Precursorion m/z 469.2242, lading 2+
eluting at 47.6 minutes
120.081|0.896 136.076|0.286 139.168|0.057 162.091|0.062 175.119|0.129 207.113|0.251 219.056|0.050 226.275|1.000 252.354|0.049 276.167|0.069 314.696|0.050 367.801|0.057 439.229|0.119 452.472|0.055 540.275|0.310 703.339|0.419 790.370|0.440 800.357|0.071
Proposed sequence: FSYTYTR, probability 0.99
Mods: none
Formula: C44H60N10O13
Theoretical neutral mass: 936.4341 Da
Error: -0.3 ppm
Matched intensity: 67%
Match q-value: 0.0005
Neutral mass: 936.434 Da
Explained peaks:
mz,ion
175.119,y1
276.167,y2
439.229,y3
540.275,y4
703.339,y5
790.370,y6
207.113,a2
120.081,imm. F
136.076,imm. Y

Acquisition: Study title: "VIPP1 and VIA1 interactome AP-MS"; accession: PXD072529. The study's record names Synechocystis sp. PCC 6803 and Chlamydomonas reinhardtii. Sample details: extract: co-immunoprecipitation eluate, in-gel trypsin digest. The proteins underwent trypsin digestion. The fragments were produced by HCD.